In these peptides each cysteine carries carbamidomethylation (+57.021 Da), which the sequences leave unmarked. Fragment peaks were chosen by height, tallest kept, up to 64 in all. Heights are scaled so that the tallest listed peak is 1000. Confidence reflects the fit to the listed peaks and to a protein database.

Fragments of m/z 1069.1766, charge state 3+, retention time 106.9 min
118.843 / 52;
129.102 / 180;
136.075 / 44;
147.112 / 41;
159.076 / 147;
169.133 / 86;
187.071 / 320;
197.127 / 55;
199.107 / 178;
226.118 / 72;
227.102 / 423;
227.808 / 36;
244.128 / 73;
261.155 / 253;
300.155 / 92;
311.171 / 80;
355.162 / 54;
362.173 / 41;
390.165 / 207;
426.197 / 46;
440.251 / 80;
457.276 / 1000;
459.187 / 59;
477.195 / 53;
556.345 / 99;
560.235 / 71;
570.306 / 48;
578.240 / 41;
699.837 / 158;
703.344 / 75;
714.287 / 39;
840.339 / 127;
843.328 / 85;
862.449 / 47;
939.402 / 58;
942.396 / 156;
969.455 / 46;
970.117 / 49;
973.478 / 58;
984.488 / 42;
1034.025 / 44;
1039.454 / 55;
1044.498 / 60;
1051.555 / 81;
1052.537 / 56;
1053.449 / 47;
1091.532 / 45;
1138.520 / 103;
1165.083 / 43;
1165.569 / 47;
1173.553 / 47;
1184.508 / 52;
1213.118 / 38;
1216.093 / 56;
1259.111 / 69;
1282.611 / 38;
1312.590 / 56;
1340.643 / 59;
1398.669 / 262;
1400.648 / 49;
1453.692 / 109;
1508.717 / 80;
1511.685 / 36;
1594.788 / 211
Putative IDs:
#1 DALPEYSTFDVNMKPVPQEACQEVPVNK (near certain)
Molecular formula: C140H217N35O47S2 | Calculated monoisotopic mass: 3204.5108 Da | Mass error: -0.9 ppm | Explained intensity: 73% | Precursor neutral mass: 3204.508 Da
Assigned peaks: y(4) = 457.276, internal-PE = 227.102, b(2) = 187.071, y(12) = 1398.669, y(2) = 261.155, y(14) = 1594.788, internal-PEY = 390.165, y(1)-H2O = 129.102, internal-PE-CO = 199.107, y(12)^2 = 699.837, a(2) = 159.076, y(25)^2 = 1453.692, y(5) = 556.345, b(3) = 300.155, internal-PV-CO = 169.133, y(4)-NH3 = 440.251, internal-PVN = 311.171, y(2)-NH3 = 244.128, internal-PQ = 226.118, y(22)^2 = 1259.111, y(23)^2 = 1340.643, y(8) = 973.478, internal-PV = 197.127, internal-PQE = 355.162, internal-PEYS = 477.195, y(10) = 1173.553, y(25)^3 = 969.455, internal-PQEA = 426.197, y(19)^2 = 1091.532, imm. Y = 136.075, y(18)^2 = 1034.025, y(17)^2 = 984.488, internal-FDV = 362.173, y(1) = 147.112, internal-PQEACQ = 714.287

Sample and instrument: Sample species: Mus musculus. Cleaved with trypsin. Instrument used: Orbitrap Exploris 480. Fragmentation used: HCD.